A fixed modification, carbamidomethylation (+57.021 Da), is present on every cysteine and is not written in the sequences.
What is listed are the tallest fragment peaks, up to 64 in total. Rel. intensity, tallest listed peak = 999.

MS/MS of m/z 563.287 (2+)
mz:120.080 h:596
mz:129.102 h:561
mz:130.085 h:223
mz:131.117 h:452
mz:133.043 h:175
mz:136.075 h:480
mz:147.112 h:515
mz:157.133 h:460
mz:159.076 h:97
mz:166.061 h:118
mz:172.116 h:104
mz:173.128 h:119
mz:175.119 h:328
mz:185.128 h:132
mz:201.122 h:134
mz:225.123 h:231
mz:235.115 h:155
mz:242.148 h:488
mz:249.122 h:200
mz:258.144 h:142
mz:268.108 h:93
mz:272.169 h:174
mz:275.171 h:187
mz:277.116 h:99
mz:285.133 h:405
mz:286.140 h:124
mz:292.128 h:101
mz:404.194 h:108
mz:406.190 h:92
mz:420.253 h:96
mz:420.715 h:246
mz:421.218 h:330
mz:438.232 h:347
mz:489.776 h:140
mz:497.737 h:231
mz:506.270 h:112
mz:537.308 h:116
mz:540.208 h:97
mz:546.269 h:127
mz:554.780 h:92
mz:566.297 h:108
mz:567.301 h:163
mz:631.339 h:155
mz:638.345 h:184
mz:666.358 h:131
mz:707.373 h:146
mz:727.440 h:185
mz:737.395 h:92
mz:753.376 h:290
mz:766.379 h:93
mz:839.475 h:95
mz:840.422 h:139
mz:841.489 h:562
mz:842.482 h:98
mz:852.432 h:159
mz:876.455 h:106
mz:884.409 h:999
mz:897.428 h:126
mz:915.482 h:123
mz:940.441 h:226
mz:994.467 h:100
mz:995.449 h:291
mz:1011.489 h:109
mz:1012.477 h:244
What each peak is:
* 147.112 = y1 +K
* 275.171 = y2 +Q
* 438.232 = y3 +Y
* 537.308 = y4 +V
* 638.345 = y5 +T
* 753.376 = y6 +D
* 884.409 = y7 +M
* 1012.477 = y8 +Q
* 242.148 = b2 +IQ
* 129.102 = y1-H2O
* 130.085 = y1-NH3
* 258.144 = y2-NH3
* 994.467 = y8-H2O
* 995.449 = y8-NH3
* 497.737 = y8-H2O^2
* 225.123 = b2-NH3
* 554.780 = prec-NH3^2
* 136.075 = immonium Y
Likeliest peptide: IQMDTVYQK
ID confidence: probable
PTMs: none | Elemental formula: C49H80N12O16S | Calculated mass: 1124.5536 Da | Matched intensity: 41% | Protein match: Serine/threonine-protein phosphatase 4 regulatory subunit 3-like central domain-containing protein (smk-1, H2KYN6) | Location: 231-239 | Neutral mass: 1124.559 Da | Order taken from the database: none

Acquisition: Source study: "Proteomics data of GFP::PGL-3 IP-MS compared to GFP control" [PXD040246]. Sample source (organism): Caenorhabditis elegans. Sample conditions: material: embryos; treatment: heat stress (26 °C); extract: GFP-Trap immunoprecipitation. The protein sample was treated with trypsin for digestion. How were the spectra acquired? On Orbitrap Exploris 480, using HCD.